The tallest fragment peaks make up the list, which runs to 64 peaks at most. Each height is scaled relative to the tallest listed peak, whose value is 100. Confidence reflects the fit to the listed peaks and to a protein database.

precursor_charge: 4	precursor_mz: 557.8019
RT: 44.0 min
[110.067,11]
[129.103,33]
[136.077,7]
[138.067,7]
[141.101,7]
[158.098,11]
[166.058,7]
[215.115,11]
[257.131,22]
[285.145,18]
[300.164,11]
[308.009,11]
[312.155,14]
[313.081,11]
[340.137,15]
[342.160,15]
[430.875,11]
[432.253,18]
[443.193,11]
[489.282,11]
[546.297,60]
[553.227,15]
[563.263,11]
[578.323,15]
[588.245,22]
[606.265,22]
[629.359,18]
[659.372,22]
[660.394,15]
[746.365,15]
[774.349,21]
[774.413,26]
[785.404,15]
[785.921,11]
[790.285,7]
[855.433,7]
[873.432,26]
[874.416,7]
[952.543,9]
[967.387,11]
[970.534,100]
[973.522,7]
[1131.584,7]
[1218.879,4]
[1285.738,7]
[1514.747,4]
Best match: FHGYTPAVVTGKPVDLGGSLGR [0.99]
Formula: C101H158N28O29
Theoretical neutral mass: 2227.1750 Da
Explained intensity: 54%
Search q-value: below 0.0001
Residues whose order the peaks leave open: F1-G3, Y4-T5, P6-A7, V9-T10, G11-K12, P13-V14, S19-R22
What each peak is: 136.08 imm. Y; 215.12 y2-17; 312.16 int PVD; 342.16 b3; 432.25 y4; 489.28 y5; 546.30 y6; 578.32 y12^2+; 588.25 b5-18; 606.27 b5; 659.37 y7; 774.35 b7; 774.41 y8; 785.40 b15^2+; 873.43 b8; 970.53 y10

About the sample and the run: The sample: organism: Physcomitrella patens. enzyme=trypsin. Spectrometer: TripleTOF 5600.